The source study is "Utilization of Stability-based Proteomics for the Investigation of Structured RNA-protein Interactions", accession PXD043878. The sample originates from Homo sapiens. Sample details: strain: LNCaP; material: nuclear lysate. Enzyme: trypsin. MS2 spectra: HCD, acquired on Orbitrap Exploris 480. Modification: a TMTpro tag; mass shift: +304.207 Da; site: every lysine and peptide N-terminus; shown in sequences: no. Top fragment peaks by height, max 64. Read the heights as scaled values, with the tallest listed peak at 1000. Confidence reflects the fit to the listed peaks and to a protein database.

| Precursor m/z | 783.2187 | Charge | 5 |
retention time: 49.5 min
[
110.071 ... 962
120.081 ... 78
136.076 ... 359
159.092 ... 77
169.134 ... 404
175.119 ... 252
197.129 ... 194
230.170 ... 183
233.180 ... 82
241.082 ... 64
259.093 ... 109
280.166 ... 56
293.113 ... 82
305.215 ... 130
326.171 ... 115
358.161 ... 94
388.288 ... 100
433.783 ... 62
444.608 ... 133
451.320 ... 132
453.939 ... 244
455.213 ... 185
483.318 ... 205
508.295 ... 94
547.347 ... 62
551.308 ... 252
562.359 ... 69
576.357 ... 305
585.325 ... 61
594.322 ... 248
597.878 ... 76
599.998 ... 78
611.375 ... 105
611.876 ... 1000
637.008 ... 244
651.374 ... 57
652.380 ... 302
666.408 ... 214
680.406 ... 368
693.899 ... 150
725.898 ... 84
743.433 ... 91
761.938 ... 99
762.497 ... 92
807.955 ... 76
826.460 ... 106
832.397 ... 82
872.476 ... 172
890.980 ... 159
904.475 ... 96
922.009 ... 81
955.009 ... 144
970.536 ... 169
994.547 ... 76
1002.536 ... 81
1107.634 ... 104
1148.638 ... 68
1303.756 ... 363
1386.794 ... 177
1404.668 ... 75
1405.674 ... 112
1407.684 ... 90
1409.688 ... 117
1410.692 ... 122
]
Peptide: EKVWAHYEEQPVEEVM[Oxidation]PVLEEKER
Match probability: 0.99
Monoisotopic mass: 3911.0597 Da
Explained intensity: 77%
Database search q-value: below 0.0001
Protein match: Staphylococcal nuclease domain-containing protein 1 (SND1, Q7KZF4)
Protein positions: 655-678
Neutral mass: 3911.057 Da
Ion assignments:
  175.119 y1
  994.547 y5
  1107.634 y6
  1303.756 y8
  652.380 y8++
  725.898 y9++
  904.475 y12++
  1002.536 y14++
  433.783 b2++
  483.318 b3++
  576.357 b4++
  611.876 b5++
  680.406 b6++
  453.939 b6+++
  761.938 b7++
  508.295 b7+++
  826.460 b8++
  551.308 b8+++
  890.980 b9++
  594.322 b9+++
  955.009 b10++
  637.008 b10+++
  1386.794 y9-CH4SO
  693.899 y9-CH4SO++
  872.476 y12-CH4SO++
  970.536 y14-CH4SO++
  169.134 int PV-CO
  197.129 int PV
  241.082 int EE-H2O
  259.093 int EE
  293.113 int YE
  326.171 int PVE
  358.161 int VEE
  455.213 int PVEE
  110.071 Imm-H
  136.076 Imm-Y
  159.092 Imm-W
  305.215 tag ion